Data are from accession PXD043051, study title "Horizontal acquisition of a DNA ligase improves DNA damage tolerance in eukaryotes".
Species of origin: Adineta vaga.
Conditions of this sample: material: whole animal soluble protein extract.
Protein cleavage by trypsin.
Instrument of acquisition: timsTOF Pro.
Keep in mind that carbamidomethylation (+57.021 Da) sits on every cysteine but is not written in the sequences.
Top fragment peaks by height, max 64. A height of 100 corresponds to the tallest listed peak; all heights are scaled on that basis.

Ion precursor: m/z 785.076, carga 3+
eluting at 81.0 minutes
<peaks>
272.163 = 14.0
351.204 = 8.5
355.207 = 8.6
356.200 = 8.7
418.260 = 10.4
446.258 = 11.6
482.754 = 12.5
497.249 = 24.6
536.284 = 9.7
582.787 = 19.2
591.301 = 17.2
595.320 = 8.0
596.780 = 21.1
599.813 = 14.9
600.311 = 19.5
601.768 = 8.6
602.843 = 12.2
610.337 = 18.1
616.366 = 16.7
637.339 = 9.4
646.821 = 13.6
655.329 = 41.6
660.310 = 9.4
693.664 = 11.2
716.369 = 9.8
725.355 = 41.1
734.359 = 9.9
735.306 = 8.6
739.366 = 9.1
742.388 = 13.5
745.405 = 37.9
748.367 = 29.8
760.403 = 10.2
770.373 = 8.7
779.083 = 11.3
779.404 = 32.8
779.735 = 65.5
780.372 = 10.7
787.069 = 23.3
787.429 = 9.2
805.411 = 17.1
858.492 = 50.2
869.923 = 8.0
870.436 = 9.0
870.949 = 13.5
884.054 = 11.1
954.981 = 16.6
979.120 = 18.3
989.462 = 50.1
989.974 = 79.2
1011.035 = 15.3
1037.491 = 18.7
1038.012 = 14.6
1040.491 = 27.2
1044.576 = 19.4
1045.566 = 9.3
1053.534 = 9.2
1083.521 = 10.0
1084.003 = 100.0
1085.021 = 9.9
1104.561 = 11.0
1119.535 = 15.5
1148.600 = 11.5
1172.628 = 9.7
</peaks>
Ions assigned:
446.258  y4
616.366  y6
745.405  y7
858.492  y8
1044.576  y9
1172.628  y10
497.249  b4
610.337  b5
725.355  b6
1053.534  b9
591.301  b10++
655.329  b11++
748.367  b12++
1011.035  b17++
742.388  y13-NH3++
482.754  b8-H2O++
582.787  b10-NH3++
646.821  b11-NH3++
739.366  b12-H2O++
779.083  parent-H2O+++
779.404  parent-NH3+++
779.735  parent-NH3+++ iso1
Sequences that fit: {"RNPELDKEAQQWIEAVIGEK": 0.99}
Modifications: none
Formula: C103H165N29O34
Matched intensity: 42%
Cleavages seen: 11 of 19
Precursor neutral mass: 2352.206 Da